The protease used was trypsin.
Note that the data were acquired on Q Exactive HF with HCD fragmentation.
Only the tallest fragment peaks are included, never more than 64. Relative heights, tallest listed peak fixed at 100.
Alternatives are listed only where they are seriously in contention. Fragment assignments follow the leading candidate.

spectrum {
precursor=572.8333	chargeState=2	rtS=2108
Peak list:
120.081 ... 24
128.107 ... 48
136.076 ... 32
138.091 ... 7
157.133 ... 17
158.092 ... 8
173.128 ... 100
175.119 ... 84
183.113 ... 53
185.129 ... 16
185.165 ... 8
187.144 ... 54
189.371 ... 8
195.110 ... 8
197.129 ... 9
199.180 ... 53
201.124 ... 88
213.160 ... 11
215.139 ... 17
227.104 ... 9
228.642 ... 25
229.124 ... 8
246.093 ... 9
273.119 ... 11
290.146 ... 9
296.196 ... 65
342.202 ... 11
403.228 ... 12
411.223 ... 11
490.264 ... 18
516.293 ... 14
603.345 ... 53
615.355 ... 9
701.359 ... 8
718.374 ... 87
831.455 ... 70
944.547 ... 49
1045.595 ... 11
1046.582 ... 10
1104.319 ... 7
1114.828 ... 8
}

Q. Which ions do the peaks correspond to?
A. 175.119 -> y1 +R, 290.146 -> y2 +D, 403.228 -> y3 +I, 490.264 -> y4 +S, 603.345 -> y5 +L, 718.374 -> y6 +D, 831.455 -> y7 +I, 944.547 -> y8 +I, 1045.595 -> y9 +T, 201.124 -> b2 +VT, 158.092 -> y1-NH3, 273.119 -> y2-NH3, 701.359 -> y6-NH3, 183.113 -> b2-H2O, 296.196 -> b3-H2O, 173.128 -> a2, 187.144 -> internal TI-CO, 197.129 -> internal TI-H2O, 215.139 -> internal TI, 342.202 -> internal IID

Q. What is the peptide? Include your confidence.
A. VTIIDLSIDR
Assignment confidence: almost certain, 99%

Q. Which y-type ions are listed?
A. y1, y2, y3, y4, y5, y6, y7, y8 and y9.

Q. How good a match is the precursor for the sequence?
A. Error +1.8 ppm vs. calculated m/z 572.8322.

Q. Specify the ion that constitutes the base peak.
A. The peak at m/z 173.128 is assigned to a2, which represents the first 2 residues (VT), charge 1+, minus CO.